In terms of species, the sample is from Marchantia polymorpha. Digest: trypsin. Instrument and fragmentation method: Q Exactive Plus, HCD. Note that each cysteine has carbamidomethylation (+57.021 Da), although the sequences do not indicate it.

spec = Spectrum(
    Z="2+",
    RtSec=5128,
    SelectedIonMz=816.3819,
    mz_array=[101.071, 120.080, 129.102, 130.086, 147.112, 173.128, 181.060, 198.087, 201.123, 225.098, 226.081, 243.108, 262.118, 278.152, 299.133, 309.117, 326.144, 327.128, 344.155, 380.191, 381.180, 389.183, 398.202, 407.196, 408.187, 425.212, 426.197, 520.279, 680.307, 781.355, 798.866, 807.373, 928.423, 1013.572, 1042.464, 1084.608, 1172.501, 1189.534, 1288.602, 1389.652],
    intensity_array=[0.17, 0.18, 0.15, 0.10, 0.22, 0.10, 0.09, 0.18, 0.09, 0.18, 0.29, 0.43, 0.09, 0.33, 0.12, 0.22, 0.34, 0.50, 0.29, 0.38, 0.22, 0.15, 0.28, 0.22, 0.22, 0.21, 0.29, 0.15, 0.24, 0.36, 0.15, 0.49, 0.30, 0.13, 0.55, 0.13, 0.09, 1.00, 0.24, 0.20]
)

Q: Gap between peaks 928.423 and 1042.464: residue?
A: The observed gap, 114.041, agrees with the residue mass of asparagine (N), 114.043.

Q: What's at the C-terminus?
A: Lysine, symbol K.

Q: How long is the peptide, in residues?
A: 13 amino acid residues.

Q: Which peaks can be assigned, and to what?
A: 1189.534 y9, 1042.464 y8, 327.128 b3-NH3, 807.373 p-H2O++, 243.108 b2, 781.355 y6, 326.144 b3-H2O, 278.152 y2, 928.423 y7, 344.155 b3, 426.197 b4-NH3, 226.081 b2-NH3, 1288.602 y10, 680.307 y5, 407.196 y3, 147.112 y1, 425.212 b4-H2O, 1389.652 y11, 120.080 Imm-F, 225.098 b2-H2O, 101.071 a1, 129.102 y1-H2O, 389.183 y3-H2O, 520.279 y4, 173.128 internal-TV-CO, 130.086 y1-NH3, 262.118 internal-FN, 1172.501 y9-NH3, 201.123 internal-TV

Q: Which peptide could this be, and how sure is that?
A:
1. QNTVFNFTCLEMK, 99%

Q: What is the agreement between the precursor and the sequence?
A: Theory gives m/z 816.3815; the error is then +0.5 ppm.